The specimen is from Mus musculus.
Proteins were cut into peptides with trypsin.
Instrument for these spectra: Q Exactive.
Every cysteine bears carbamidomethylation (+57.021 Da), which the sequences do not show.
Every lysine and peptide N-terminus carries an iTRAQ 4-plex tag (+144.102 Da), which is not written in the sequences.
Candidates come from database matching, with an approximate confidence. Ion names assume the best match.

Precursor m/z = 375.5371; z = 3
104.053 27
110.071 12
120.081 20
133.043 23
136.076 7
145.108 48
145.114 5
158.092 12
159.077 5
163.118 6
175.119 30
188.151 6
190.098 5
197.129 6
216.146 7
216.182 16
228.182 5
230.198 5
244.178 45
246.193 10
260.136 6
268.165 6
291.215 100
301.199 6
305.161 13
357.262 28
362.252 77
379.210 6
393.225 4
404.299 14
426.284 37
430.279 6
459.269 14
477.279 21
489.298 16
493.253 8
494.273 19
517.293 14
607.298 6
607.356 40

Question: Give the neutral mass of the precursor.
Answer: The expression (m/z − 1.00728) × 3 evaluates to 1123.589 Da.

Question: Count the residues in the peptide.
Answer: It has 7 residues.

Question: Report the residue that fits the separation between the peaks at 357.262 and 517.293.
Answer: Difference 160.031, in line with cysteine (C) with carbamidomethylation (residue mass 160.031).

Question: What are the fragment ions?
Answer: 104.053 = imm. M, 133.043 = imm. C(cam), 145.108 = whole tag, 216.182 = a(1), 244.178 = b(1), 291.215 = y(1), 357.262 = b(2), 362.252 = y(2), 459.269 = y(3)-H2O, 477.279 = y(3), 489.298 = a(3), 517.293 = b(3)

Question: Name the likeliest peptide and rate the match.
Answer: VLCMDAK
Est. probability: 90%
Competing matches: none close

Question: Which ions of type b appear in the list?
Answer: b1, b2 and b3.

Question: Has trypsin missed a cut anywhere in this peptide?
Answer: Missed sites: 0.